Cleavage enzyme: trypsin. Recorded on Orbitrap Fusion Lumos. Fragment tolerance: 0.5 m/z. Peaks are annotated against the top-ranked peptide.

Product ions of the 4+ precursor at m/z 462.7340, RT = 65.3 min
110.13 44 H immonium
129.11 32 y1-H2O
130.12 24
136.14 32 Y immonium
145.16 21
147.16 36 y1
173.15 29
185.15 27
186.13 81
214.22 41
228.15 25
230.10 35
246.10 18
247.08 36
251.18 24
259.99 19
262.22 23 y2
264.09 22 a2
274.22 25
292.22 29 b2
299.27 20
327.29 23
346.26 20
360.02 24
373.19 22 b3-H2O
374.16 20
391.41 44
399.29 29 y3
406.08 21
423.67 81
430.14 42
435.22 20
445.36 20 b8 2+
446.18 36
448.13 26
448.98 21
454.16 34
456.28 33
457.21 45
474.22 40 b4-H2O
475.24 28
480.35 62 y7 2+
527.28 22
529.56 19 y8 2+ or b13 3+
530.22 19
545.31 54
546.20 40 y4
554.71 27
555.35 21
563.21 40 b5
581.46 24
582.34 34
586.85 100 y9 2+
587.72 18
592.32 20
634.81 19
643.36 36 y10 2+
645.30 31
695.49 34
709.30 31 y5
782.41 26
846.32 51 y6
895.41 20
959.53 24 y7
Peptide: QYVTALNVIHYM[Oxidation]HDK, confident, 99%
Chemical formula: C83H126N22O24S
Error: +1.8 ppm
Bond coverage: 10 of 14
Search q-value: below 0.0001
Precursor neutral mass: 1846.907 Da
Residues the ladder does not order: Q1-Y2, V3-A5, N7-V8